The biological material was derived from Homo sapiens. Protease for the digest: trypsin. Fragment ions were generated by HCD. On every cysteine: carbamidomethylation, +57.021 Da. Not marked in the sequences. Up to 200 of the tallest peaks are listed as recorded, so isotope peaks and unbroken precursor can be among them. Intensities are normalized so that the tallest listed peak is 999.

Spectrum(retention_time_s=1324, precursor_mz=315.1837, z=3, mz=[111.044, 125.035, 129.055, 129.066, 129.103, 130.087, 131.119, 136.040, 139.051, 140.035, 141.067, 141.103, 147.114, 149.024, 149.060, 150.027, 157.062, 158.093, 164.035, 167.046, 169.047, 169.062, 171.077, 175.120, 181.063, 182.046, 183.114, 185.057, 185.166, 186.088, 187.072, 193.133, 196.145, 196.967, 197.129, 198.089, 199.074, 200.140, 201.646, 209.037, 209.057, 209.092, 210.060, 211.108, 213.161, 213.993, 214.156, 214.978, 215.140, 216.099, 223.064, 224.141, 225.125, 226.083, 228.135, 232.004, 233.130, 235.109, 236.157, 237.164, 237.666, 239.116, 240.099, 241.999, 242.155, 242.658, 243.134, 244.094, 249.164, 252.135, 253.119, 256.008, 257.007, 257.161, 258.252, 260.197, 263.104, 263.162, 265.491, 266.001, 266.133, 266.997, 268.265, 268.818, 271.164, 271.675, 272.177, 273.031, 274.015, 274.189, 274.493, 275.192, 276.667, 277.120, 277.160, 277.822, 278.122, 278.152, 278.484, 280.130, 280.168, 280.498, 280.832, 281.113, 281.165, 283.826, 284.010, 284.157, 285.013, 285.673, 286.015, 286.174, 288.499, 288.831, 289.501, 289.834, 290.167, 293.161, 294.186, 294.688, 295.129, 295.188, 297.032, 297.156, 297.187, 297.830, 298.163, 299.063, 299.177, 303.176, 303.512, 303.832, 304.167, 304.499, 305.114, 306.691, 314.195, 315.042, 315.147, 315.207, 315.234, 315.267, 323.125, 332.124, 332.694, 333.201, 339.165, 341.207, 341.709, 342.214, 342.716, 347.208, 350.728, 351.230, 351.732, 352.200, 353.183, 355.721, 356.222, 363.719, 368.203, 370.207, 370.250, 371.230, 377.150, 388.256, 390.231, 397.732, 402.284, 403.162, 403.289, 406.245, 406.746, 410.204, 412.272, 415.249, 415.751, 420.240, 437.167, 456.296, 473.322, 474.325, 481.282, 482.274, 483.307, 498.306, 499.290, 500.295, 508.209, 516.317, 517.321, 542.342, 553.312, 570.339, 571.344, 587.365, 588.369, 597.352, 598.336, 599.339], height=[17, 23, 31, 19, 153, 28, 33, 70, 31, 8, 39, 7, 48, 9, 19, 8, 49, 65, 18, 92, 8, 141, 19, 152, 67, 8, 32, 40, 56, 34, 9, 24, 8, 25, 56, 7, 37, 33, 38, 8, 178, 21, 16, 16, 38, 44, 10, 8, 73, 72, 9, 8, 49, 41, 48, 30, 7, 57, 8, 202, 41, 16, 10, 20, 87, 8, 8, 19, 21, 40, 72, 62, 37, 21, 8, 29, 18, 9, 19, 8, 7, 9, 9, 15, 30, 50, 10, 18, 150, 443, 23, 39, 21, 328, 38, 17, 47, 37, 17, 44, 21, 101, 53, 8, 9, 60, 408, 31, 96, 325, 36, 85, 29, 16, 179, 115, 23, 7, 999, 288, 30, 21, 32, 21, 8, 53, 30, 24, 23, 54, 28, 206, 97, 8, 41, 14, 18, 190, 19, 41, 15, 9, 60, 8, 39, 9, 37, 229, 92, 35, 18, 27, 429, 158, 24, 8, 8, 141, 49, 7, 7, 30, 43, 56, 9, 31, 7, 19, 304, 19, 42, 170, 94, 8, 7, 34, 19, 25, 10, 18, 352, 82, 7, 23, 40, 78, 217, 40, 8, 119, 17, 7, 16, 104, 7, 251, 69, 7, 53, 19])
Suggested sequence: NELNAKVR 99%
Modified residues: none
Formula: C39H70N14O13
Cleavages seen: 7 of 7
Neutral mass: 942.529 Da
Annotation:
175.120,y1
274.189,y2
402.284,y3
201.646,y3 2+
473.322,y4
237.164,y4 2+
587.365,y5
294.186,y5 2+
350.728,y6 2+
415.249,y7 2+
244.094,b2
158.093,y1-NH3
257.161,y2-NH3
193.133,y3-NH3 2+
456.296,y4-NH3
570.339,y5-NH3
285.673,y5-NH3 2+
406.245,y7-H2O 2+
226.083,b2-H2O
339.165,b3-H2O
216.099,a2
186.088,int(NA)
200.140,int(AK)
215.140,int(EL-CO)
225.125,int(EL-H2O)
228.135,int(LN)
243.134,int(EL)
237.666,y4 2+ M+1
275.192,y2 M+1
286.174,y5-NH3 2+ M+1
294.688,y5 2+ M+1
295.188,y5 2+ M+2
351.230,y6 2+ M+1
351.732,y6 2+ M+2
403.289,y3 M+1
406.746,y7-H2O 2+ M+1
415.751,y7 2+ M+1
474.325,y4 M+1
571.344,y5-NH3 M+1
588.369,y5 M+1